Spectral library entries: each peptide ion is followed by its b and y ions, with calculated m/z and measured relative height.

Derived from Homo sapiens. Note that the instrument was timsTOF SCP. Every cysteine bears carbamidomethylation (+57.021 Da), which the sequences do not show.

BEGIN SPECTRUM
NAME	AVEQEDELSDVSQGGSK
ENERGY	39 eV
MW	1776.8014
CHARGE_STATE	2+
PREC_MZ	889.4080
563.278; 100 = y6
557.257; 73 = b5
300.155; 58 = b3
672.284; 58 = b6
234.145; 57 = y2
864.406; 53 = y9
291.166; 49 = y3
977.490; 46 = y10
476.246; 44 = y5
801.326; 39 = b7
1106.532; 39 = y11
348.188; 37 = y4
428.214; 36 = b4
914.410; 36 = b8
777.374; 34 = y8
1221.559; 28 = y12
662.347; 26 = y7
1215.538; 20 = b11
1350.602; 9 = y13
END SPECTRUM

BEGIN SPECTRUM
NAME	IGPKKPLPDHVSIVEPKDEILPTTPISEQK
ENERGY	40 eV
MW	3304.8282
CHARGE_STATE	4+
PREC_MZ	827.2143
500.769; 100 = y9++
976.054; 79 = b18++
848.462; 72 = y15++
351.195; 59 = y6++
734.492; 56 = b7
591.853; 55 = b11++
741.446; 50 = b14++
805.967; 50 = b15++
557.311; 49 = y10++
452.243; 48 = y8++
524.355; 45 = b5
691.911; 44 = b13++
396.261; 44 = b4
275.171; 41 = y2
401.719; 40 = y7++
1097.118; 39 = b20++
491.246; 39 = y4
604.330; 39 = y5
542.319; 36 = b10++
1000.531; 32 = y9
802.430; 30 = y7
903.478; 30 = y8
1113.615; 29 = y10
1153.660; 28 = b21++
946.572; 23 = b9
701.383; 18 = y6
1226.699; 17 = y11
END SPECTRUM

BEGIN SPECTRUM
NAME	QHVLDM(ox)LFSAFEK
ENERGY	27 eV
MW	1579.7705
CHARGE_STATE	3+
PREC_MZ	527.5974
423.224; 100 = y3
581.293; 91 = y5
494.261; 78 = y4
364.684; 69 = y6++
297.156; 62 = b5++
370.673; 54 = b6++
853.424; 47 = b7
478.277; 46 = b4
728.361; 45 = y6
593.304; 45 = b5
841.445; 42 = y7
365.193; 29 = b3
740.340; 20 = b6
END SPECTRUM

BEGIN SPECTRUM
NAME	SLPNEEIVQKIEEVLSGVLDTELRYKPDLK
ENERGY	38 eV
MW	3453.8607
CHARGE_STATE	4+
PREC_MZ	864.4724
1102.594; 100 = y19++
755.393; 96 = b13++
631.859; 79 = y10++
804.928; 77 = b14++
867.475; 75 = y15++
924.017; 59 = y16++
1038.073; 56 = y18++
763.435; 40 = y6
1010.515; 38 = b9
783.388; 27 = b7
472.277; 26 = y4
626.351; 7 = b11++
1540.829; 7 = b27++
END SPECTRUM

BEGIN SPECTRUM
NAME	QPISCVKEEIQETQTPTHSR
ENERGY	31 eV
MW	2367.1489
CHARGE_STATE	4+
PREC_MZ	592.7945
500.258; 100 = y4
413.712; 92 = y7++
592.803; 66 = b10++
528.757; 57 = y9++
597.310; 54 = y5
826.417; 45 = y7
END SPECTRUM

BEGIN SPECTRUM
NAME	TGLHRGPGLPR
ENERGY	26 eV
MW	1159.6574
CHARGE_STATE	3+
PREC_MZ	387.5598
445.259; 100 = y8++
445.254; 70 = b9++
530.312; 70 = y10++
596.352; 56 = y6
501.801; 53 = y9++
376.730; 39 = y7++
385.256; 36 = y3
388.712; 34 = b8++
539.330; 33 = y5
298.679; 32 = y6++
272.172; 32 = y2
442.277; 22 = y4
270.169; 7 = y5++
493.780; 3 = b10++
END SPECTRUM

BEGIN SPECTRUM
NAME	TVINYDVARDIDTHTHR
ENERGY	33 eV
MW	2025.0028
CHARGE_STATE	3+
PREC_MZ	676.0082
913.451; 100 = y15++
314.207; 80 = b3
856.909; 71 = y14++
1032.547; 50 = b9
799.887; 50 = y13++
857.923; 44 = b15++
766.359; 16 = y6
END SPECTRUM